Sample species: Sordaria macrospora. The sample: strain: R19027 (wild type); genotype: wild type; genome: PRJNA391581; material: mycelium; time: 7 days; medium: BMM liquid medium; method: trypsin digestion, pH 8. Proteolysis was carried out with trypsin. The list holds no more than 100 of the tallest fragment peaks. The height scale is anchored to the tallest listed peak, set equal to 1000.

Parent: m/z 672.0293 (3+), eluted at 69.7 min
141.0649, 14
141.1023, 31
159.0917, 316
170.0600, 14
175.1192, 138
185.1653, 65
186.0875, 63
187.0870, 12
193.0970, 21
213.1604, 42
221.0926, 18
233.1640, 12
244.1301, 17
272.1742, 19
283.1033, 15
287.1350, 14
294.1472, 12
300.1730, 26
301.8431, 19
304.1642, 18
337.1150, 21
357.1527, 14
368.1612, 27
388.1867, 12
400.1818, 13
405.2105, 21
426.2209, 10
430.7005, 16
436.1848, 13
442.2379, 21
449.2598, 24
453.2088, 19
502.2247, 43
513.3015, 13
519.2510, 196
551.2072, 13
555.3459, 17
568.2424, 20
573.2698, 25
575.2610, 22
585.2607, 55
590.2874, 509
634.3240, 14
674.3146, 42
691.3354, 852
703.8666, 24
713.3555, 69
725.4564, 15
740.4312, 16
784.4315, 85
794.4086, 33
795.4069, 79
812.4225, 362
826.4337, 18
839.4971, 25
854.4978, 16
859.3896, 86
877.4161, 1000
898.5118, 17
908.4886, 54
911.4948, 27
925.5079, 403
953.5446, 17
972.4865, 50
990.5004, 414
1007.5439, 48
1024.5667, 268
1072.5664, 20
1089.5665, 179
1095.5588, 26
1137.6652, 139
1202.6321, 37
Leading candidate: ANNGLDKVIVLWTANTER
Posterior probability: 99%
Not ruled out: none in contention
PTMs: none; Elemental formula: C88H144N26O28; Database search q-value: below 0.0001
Marked peaks: 159.0917 [Imm-W]; 175.1192 [y1]; 185.1653 [VI-CO internal]; 186.0875 [b2]; 213.1604 [VI internal]; 244.1301 [DK internal]; 283.1033 [b3-NH3]; 287.1350 [y2-NH3]; 304.1642 [y2]; 357.1527 [b4]; 388.1867 [y3-NH3]; 400.1818 [NGLD internal]; 405.2105 [y3]; 430.7005 [y7-NH3++]; 453.2088 [b5-NH3]; 502.2247 [y4-NH3]; 519.2510 [y4]; 568.2424 [b6-NH3]; 573.2698 [y5-NH3]; 585.2607 [b6]; 590.2874 [y5]; 674.3146 [y6-NH3]; 691.3354 [y6]; 713.3555 [b7]; 784.4315 [a8]; 794.4086 [b8-H2O]; 795.4069 [b8-NH3]; 812.4225 [b8]; 877.4161 [y7]; 908.4886 [b9-NH3]; 925.5079 [b9]; 972.4865 [y8-H2O]; 990.5004 [y8]; 1007.5439 [b10-NH3]; 1024.5667 [b10]; 1089.5665 [y9]; 1137.6652 [b11]